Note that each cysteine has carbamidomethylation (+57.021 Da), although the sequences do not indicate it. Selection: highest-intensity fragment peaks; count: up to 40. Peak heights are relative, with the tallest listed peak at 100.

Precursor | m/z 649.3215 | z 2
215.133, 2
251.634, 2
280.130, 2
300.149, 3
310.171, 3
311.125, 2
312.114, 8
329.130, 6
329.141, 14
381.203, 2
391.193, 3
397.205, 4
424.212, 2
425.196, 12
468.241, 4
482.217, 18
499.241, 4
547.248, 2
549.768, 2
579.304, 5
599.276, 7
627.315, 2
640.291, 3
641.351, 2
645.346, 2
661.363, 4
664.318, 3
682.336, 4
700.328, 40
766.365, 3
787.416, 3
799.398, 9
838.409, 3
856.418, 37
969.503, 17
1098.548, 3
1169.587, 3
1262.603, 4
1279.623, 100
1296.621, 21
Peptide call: QAELGVTMSAYK
Confidence in the match: 99%
PTMs: none
Precursor error: -7.7 ppm
Explained intensity: 53%
Cleavages seen: 10 of 11
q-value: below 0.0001
Order not shown by the fragments: Y11-K12
Peak labels:
310.171  y2
381.203  y3
468.241  y4
599.276  y5
700.328  y6
799.398  y7
856.418  y8
969.503  y9
1098.548  y10
549.768  y10^2
1169.587  y11
329.141  b3
499.241  b5
391.193  y7-18^2
838.409  y8-18
312.114  b3-17
424.212  b4-18
425.196  b4-17
482.217  b5-17
682.336  b7-17

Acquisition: Digestion: trypsin.